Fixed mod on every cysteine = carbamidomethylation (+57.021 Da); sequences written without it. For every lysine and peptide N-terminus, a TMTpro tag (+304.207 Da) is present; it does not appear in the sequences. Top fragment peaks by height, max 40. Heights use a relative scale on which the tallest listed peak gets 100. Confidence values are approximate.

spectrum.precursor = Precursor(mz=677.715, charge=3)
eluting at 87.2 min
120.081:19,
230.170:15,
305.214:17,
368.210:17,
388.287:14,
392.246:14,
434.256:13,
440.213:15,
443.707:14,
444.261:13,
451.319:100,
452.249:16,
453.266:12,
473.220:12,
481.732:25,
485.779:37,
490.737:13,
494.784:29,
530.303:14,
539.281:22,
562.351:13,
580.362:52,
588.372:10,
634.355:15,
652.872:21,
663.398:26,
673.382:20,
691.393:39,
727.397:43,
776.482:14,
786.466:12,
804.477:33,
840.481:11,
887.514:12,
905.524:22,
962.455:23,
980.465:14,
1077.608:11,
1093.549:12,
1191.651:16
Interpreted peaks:
451.319,y_1
580.362,y_2
727.397,y_3
691.393,b_4
804.477,b_5
663.398,a_4
905.524,b_6
673.382,b_4-H2O
305.214,intact tag
1191.651,b_9
776.482,a_5
562.351,y_2-H2O
434.256,b_1
887.514,b_6-H2O
786.466,b_5-H2O
840.481,y_4
1077.608,b_8
Top candidate: ELGSLTTANLM(+15.99)EK
Match confidence: very strong, 99%
Other possibilities: -
PTMs: oxidation on M11
Molecular formula: C75[13C]14H153N17[15N]4O29S
Monoisotopic mass: 2030.1215 Da
Explained intensity: 53%
Bond coverage: 9 of 12
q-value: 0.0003
Measured neutral mass: 2030.123 Da
Order not shown by the fragments: L2-S4, T7-A8

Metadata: The sample analysed here came from Homo sapiens. Experimental condition: strain: GSC456; material: glioblastoma stem cells; health: glioblastoma; fraction: 04. Digestion of the proteins employed trypsin. Spectra were recorded on Orbitrap Fusion Lumos using HCD fragmentation.